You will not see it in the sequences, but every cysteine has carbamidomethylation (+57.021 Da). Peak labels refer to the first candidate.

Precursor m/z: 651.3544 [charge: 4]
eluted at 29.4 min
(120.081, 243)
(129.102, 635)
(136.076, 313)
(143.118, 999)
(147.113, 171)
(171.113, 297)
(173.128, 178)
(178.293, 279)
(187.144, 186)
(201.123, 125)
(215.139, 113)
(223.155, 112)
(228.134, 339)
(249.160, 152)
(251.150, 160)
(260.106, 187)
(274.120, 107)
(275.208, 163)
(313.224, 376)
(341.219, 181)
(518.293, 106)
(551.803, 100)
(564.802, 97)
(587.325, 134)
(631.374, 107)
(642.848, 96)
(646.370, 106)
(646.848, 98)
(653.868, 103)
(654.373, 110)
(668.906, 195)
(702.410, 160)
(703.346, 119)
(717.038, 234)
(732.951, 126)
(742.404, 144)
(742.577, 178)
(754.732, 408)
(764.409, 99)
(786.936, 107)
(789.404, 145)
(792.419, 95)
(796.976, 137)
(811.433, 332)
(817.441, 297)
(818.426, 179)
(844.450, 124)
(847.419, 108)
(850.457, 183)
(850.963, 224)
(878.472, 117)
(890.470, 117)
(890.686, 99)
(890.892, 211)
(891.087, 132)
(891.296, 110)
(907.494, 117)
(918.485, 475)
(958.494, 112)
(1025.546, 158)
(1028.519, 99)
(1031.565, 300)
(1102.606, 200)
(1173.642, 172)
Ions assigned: y1-H2O (129.102); a2 (143.118); y1 (147.113); b2 (171.113); int(LS-CO) (173.128); int(LT-CO) (187.144); int(LS) (201.123); int(LT) (215.139); b3 (228.134); int(MAA) (274.120); y2 (275.208); a4 (313.224); b4 (341.219); y4 (518.293); y10²⁺ (551.803); y11²⁺ (587.325); y5 (631.374); prec-H2O⁴⁺ (646.848); y6 (702.410); y19³⁺ (717.038); y20³⁺ (754.732); y21³⁺ (792.419); y22³⁺ (811.433); y7 (817.441); y8 (918.485); y9 (1031.565); y10 (1102.606); y11 (1173.642)
Proposed peptide: GLGILSLKQQEMMAALTDAIQDKK, high
Elemental formula: C112H196N30O36S2; Calculated mass: 2601.3870 Da; Share of listed intensity explained: 57%; Backbone bonds with an ion: 14 of 23; Protein match: Stalled ribosome sensor GCN1 (Gcn1, E9PVA8); Protein's organism: Mus musculus

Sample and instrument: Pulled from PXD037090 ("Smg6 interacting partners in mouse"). Species of origin: Mus musculus. The digesting enzyme was trypsin. The instrument was LTQ Orbitrap Elite, and the fragmentation method was HCD.